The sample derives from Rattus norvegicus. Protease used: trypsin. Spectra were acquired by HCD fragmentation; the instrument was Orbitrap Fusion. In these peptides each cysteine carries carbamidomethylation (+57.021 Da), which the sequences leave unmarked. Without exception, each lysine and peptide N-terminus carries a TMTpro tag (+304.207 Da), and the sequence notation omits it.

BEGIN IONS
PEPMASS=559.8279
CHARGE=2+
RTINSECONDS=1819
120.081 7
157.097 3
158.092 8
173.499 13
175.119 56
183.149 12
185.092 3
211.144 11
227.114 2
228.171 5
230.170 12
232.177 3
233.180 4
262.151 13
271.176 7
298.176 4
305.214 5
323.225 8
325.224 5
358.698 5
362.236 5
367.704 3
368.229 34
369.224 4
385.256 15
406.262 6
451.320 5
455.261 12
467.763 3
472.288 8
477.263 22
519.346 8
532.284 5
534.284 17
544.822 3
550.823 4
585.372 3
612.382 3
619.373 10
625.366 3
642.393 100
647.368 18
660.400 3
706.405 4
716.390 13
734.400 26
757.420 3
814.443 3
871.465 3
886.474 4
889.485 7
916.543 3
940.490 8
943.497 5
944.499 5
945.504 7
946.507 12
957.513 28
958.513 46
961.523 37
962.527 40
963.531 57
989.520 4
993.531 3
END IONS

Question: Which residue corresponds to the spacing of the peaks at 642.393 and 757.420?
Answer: Between the peaks lies a gap of 115.027, matching aspartate (D), for which the residue mass is 115.027.

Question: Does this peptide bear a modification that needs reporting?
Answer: No.

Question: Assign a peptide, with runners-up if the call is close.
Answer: GDGISPLR
Confidence in the match: high
Alternative assignments: none found

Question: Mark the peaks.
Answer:
* 157.097 = internal-SP-CO
* 158.092 = y1-NH3
* 175.119 = y1
* 183.149 = internal-PL-CO
* 185.092 = internal-SP
* 211.144 = internal-PL
* 271.176 = y2-NH3
* 298.176 = internal-ISP
* 305.214 = tag ion
* 362.236 = b1
* 368.229 = y3-NH3
* 385.256 = y3
* 455.261 = y4-NH3
* 472.288 = y4
* 477.263 = b2
* 534.284 = b3
* 550.823 = precursor-H2O++
* 585.372 = y5
* 619.373 = a4
* 625.366 = y6-NH3
* 642.393 = y6
* 647.368 = b4
* 706.405 = a5
* 716.390 = b5-H2O
* 734.400 = b5
* 757.420 = y7

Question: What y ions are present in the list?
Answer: y1, y3, y4, y5, y6 and y7.

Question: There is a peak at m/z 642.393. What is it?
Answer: The ion y6 gives the peak at m/z 642.393; it corresponds to the last 6 residues (GISPLR), charge 1+.

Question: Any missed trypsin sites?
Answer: No site was missed.

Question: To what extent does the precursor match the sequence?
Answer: The theoretical value, m/z 559.8281, yields a relative error of -0.3 ppm.